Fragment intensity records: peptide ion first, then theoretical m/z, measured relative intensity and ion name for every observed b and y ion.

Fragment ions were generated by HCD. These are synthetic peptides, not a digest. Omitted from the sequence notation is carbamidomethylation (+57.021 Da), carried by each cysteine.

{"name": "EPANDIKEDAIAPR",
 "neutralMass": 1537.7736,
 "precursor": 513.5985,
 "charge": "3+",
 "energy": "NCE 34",
 "mzs": [136.5895, 172.1080, 175.1190, 227.1026, 228.6501, 272.1717, 298.1397, 343.2088, 386.2034, 450.2509, 456.2929, 506.7929, 527.3300, 564.3064, 621.3279, 642.3569, 656.8464, 705.3728, 771.3995, 899.4945, 1012.5786, 1127.6055],
 "intensities": [2, 1, 22, 1, 4, 41, 2, 100, 4, 37, 64, 16, 47, 10, 14, 42, 18, 2, 53, 22, 2, 1],
 "ion": ["y2++", "y3++", "y1", "b2", "y4++", "y2", "b3", "y3", "y7++", "y8++", "y4", "y9++", "y5", "y10++", "y11++", "y6", "y12++", "y13++", "y7", "y8", "y9", "y10"]}

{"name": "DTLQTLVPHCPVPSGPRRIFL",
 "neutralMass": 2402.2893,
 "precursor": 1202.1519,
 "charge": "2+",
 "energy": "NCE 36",
 "mzs": [217.0819, 330.1660, 458.2245, 548.3555, 559.2722, 672.3563, 768.4168, 771.4247, 816.9432, 866.4774, 923.0195, 973.5433, 1005.5364, 1006.5284, 1037.5725, 1042.6156, 1063.0704, 1094.1146, 1136.6046, 1144.6384, 1238.7368, 1361.6882],
 "intensities": [10, 9, 13, 9, 35, 12, 4, 6, 78, 18, 10, 7, 3, 9, 5, 10, 3, 7, 12, 100, 8, 4],
 "ion": ["b2", "b3", "b4", "y4", "b5", "b6", "y13++", "b7", "y14++", "y15++", "y16++", "y17++", "b9", "b18++", "y18++", "y9", "b19++", "y19++", "b20++", "y20++", "y11", "b12"]}

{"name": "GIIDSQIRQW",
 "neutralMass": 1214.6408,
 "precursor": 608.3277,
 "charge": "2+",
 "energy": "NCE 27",
 "mzs": [171.1128, 205.0972, 284.1969, 333.1557, 399.2238, 409.2194, 486.2558, 489.2568, 506.2827, 523.2749, 602.3409, 614.3144, 727.3985, 730.3995, 817.4315, 883.4996, 932.4584, 1011.5582, 1045.5425],
 "intensities": [29, 10, 15, 6, 7, 3, 4, 47, 2, 25, 35, 7, 5, 19, 51, 17, 100, 14, 43],
 "ion": ["b2", "y1", "b3", "y2", "b4", "y6++", "b5", "y3", "b9++", "y8++", "y4", "b6", "b7", "y5", "y6", "b8", "y7", "b9", "y8"]}

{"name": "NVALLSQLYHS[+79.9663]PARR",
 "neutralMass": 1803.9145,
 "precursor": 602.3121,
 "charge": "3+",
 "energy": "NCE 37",
 "mzs": [175.1190, 214.1186, 285.1557, 331.2201, 398.2398, 402.2572, 483.7189, 499.3099, 540.2609, 570.3140, 604.2902, 647.8062, 704.3483, 726.4145, 760.8903, 796.4089, 845.9431, 966.4305, 1079.5146, 1207.5732, 1294.6052, 1407.6893],
 "intensities": [35, 68, 42, 3, 5, 3, 8, 26, 13, 1, 4, 75, 65, 5, 46, 100, 2, 16, 9, 3, 6, 1],
 "ion": ["y1", "b2", "b3", "y2", "b4", "y3", "y7++", "y4", "y8++", "b10++", "y9++", "y10++", "y11++", "b7", "y12++", "y13++", "y14++", "y7", "y8", "y9", "y10", "y11"]}

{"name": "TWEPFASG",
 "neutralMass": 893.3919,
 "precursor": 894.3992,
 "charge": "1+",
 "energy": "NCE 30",
 "mzs": [163.0713, 234.1084, 288.1343, 381.1768, 417.1768, 478.2296, 514.2296],
 "intensities": [7, 9, 42, 10, 11, 100, 8],
 "ion": ["y2", "y3", "b2", "y4", "b3", "y5", "b4"]}

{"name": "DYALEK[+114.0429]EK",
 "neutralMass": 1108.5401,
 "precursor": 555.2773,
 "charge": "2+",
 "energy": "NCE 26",
 "mzs": [147.1128, 276.1554, 279.0975, 350.1347, 380.7136, 416.2322, 463.2187, 497.7638, 518.2933, 592.2613, 647.3359, 760.4199, 831.4570, 834.3992, 963.4418],
 "intensities": [4, 4, 57, 50, 3, 9, 7, 7, 19, 3, 55, 62, 100, 2, 2],
 "ion": ["y1", "y2", "b2", "b3", "y5++", "y6++", "b4", "y7++", "y3", "b5", "y4", "y5", "y6", "b6", "b7"]}

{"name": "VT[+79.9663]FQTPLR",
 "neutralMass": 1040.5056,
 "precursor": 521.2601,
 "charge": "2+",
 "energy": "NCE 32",
 "mzs": [175.1190, 281.0897, 288.2030, 307.6847, 381.2189, 385.2558, 428.1581, 486.3035, 614.3621, 761.4304, 942.4445],
 "intensities": [16, 11, 2, 4, 4, 66, 1, 100, 97, 79, 4],
 "ion": ["y1", "b2", "y2", "y5++", "y6++", "y3", "b3", "y4", "y5", "y6", "y7"]}

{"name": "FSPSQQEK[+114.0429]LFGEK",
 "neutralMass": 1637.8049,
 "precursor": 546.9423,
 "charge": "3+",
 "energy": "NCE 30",
 "mzs": [147.1128, 235.1077, 276.1554, 333.1768, 480.2453, 593.3293, 610.8171, 654.3331, 702.8595, 746.3755, 835.4672, 964.5098, 1092.5684, 1220.6270, 1307.6591],
 "intensities": [11, 26, 3, 14, 18, 15, 4, 8, 100, 16, 8, 7, 8, 2, 4],
 "ion": ["y1", "b2", "y2", "y3", "y4", "y5", "y9++", "y10++", "y11++", "y12++", "y6", "y7", "y8", "y9", "y10"]}

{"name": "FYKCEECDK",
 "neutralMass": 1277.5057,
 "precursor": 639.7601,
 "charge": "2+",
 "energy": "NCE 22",
 "mzs": [147.1128, 262.1397, 311.1390, 422.1704, 439.2340, 484.6942, 551.2130, 566.2259, 599.2646, 680.2556, 728.3073, 840.2863, 857.3498, 968.3812, 1017.3805, 1131.4446, 1132.4073],
 "intensities": [13, 4, 23, 12, 10, 100, 11, 34, 9, 11, 8, 69, 8, 56, 3, 3, 18],
 "ion": ["y1", "y2", "b2", "y3", "b3", "y7++", "y4", "y8++", "b4", "y5", "b5", "y6", "b6", "y7", "b7", "y8", "b8"]}

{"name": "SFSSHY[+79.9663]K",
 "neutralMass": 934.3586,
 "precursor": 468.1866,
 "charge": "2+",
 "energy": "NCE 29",
 "mzs": [147.1128, 235.1077, 307.6203, 322.1397, 351.1364, 390.1425, 424.6706, 527.2014, 614.2334, 701.2654, 848.3339],
 "intensities": [8, 24, 4, 2, 23, 25, 16, 24, 24, 100, 4],
 "ion": ["y1", "b2", "y4++", "b3", "y5++", "y2", "y6++", "y3", "y4", "y5", "y6"]}

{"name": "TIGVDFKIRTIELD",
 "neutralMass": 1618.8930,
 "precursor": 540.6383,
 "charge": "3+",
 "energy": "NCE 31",
 "mzs": [134.0448, 215.1390, 247.1288, 272.1605, 371.2289, 494.2953, 515.8058, 566.3297, 567.8295, 622.8717, 625.3430, 674.8772, 687.3930, 703.3879, 746.4043, 759.9299, 859.4883, 987.5833, 1030.6044, 1134.6517, 1249.6787],
 "intensities": [16, 22, 10, 7, 3, 3, 4, 5, 15, 8, 9, 4, 14, 100, 9, 8, 14, 7, 4, 3, 3],
 "ion": ["y1", "b2", "y2", "b3", "b4", "y8++", "b9++", "b10++", "y9++", "b11++", "y10++", "y11++", "b12++", "y12++", "y6", "y13++", "y7", "y8", "b9", "y9", "y10"]}